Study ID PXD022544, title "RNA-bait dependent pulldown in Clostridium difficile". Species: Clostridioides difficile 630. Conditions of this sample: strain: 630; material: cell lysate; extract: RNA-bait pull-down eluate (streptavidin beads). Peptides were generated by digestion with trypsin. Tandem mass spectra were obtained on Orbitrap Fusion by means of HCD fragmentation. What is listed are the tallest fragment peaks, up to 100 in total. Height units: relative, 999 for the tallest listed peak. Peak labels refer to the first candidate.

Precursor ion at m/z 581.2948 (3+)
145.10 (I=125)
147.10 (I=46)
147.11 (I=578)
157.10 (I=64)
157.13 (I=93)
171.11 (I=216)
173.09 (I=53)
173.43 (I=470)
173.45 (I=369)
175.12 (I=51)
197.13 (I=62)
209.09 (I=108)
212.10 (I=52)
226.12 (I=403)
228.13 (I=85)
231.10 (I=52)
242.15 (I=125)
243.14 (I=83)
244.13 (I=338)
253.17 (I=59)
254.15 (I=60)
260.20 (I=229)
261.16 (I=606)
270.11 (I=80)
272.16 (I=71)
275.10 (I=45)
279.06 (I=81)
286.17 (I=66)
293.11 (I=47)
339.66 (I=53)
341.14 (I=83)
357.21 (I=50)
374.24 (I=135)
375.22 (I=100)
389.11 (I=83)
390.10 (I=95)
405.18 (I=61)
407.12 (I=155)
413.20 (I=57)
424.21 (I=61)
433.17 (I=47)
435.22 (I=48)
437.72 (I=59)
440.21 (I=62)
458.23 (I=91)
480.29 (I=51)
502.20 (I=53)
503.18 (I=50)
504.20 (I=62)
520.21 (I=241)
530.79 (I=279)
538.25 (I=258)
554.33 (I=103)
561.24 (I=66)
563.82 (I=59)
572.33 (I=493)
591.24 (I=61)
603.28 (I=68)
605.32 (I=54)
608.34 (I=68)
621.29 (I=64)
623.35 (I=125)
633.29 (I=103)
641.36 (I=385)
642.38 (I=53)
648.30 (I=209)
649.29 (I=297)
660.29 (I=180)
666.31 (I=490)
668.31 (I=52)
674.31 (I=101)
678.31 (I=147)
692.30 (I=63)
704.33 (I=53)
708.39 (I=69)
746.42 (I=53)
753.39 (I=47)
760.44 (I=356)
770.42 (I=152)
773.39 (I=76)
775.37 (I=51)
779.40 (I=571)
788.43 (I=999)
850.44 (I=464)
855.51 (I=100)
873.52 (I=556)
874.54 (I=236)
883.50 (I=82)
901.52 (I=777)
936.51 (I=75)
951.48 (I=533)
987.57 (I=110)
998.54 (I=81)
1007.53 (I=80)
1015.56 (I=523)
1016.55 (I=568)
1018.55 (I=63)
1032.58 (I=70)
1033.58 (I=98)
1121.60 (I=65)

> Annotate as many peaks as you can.
y1 at 147.11, b2 at 171.11, b3 at 228.13, y2 at 260.20, internal GIT at 272.16, internal ITA at 286.17, y3-H2O at 357.21, y3 at 375.22, internal IQM(diox) at 405.18, internal QM(diox)D at 407.12, internal YGIT at 435.22, b5-H2O at 440.21, b5 at 458.23, internal IQM(diox)D at 520.21, y4 at 538.25, b6-H2O at 603.28, b6 at 621.29, y5-H2O at 648.30, y5-NH3 at 649.29, b7-H2O at 660.29, y5 at 666.31, b7 at 678.31, b8-H2O at 773.39, y6 at 779.40, y7 at 850.44, y8 at 951.48, y10 at 1121.60

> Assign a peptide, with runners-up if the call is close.
VAGTEYGITAIQM(diox)DIK
Posterior probability: 0.90

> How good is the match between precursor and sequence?
By calculation the m/z is 581.2941, which means an error of +1.2 ppm.

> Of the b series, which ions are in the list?
b2, b3, b5, b6 and b7.

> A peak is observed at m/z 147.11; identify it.
The identity of the m/z 147.11 peak is y1: the last residue (K), charge 1+.

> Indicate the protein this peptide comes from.
Polyribonucleotide nucleotidyltransferase (pnp, Q18BI4), residues 497 to 512.